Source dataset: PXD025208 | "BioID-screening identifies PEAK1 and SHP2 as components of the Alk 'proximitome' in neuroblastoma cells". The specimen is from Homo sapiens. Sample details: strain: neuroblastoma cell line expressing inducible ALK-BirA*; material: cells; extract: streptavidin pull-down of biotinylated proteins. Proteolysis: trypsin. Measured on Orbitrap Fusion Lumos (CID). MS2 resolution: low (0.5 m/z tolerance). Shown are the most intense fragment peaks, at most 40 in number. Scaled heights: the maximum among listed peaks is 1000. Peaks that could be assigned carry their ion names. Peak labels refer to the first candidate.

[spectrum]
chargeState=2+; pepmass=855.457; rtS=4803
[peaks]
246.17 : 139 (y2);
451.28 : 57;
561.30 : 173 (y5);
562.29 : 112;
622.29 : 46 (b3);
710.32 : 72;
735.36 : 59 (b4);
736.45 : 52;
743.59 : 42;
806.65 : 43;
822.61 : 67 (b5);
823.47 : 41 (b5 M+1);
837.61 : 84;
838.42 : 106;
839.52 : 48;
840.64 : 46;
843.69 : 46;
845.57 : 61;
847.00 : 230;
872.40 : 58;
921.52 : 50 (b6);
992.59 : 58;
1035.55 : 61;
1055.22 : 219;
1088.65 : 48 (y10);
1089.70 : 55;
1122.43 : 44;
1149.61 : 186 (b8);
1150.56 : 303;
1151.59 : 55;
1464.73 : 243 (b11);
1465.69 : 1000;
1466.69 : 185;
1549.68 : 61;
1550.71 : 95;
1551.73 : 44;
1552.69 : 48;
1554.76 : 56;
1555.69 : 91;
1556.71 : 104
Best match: (tmtpro)-GMELSVLDSLN(deam)AR - 99%
Modified residues: a TMTpro tag on the N-terminus and deamidation on N11; Explained intensity: 23%; Bonds covered: 6 of 12; Organism: Homo sapiens; Neutral mass: 1708.899 Da